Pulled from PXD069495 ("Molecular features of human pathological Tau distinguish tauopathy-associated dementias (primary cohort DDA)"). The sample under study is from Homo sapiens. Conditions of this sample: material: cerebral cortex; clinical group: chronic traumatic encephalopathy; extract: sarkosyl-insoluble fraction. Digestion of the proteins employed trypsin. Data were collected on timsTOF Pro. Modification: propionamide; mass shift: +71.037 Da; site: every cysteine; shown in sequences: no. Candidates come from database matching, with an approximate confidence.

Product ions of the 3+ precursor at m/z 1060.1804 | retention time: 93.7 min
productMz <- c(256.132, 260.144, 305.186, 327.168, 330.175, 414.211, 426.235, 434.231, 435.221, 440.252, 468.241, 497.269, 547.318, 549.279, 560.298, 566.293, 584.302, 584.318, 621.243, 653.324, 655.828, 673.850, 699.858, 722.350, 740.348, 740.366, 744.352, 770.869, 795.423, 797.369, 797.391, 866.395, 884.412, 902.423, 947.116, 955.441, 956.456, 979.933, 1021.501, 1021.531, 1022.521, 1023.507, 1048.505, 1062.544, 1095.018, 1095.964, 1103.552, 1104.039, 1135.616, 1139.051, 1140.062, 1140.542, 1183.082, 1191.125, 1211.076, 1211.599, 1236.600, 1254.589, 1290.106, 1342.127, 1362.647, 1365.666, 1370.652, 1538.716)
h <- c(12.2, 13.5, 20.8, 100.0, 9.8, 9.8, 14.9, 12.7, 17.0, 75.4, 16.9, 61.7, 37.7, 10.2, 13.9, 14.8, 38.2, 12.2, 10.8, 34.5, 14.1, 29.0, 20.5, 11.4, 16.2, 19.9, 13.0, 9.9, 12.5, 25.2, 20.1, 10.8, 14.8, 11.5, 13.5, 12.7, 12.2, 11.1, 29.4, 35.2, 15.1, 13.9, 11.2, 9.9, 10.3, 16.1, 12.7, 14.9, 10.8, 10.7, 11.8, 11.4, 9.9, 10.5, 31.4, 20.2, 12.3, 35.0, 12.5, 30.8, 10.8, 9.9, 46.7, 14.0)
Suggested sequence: [+42.0106]-AAAALGSSSGSASPAVAELCQNTPETFLEASK
ID confidence: 99%
PTMs: acetylation on the N-terminus; Formula: C134H216N36O51S; Monoisotopic mass: 3177.5136 Da; Species: Homo sapiens; Observed mass: 3177.519 Da; Stretches of unproven order: A1-A3, G10-S11, S13-L19, C20-Q21, N22-T23, P24-E25, T26-F27, A30-K32
Matched peaks: 327.17: b4; 440.25: b5; 497.27: b6; 584.30: b7; 547.32: y5; 1021.53: y9; 1254.59: y24(2+); 653.32: b8-H2O; 1211.08: y23(2+); 797.37: b10-H2O; 305.19: y3; 740.37: b9-H2O; 566.29: b7-H2O; 884.41: b11-H2O; 1538.72: y13; 434.23: y4; 955.44: b12-H2O; 1103.55: y20(2+); 795.42: y7; 1236.60: y11; 256.13: b3; 902.42: b11; 1139.05: y21(2+); 1095.02: y20-NH3(2+)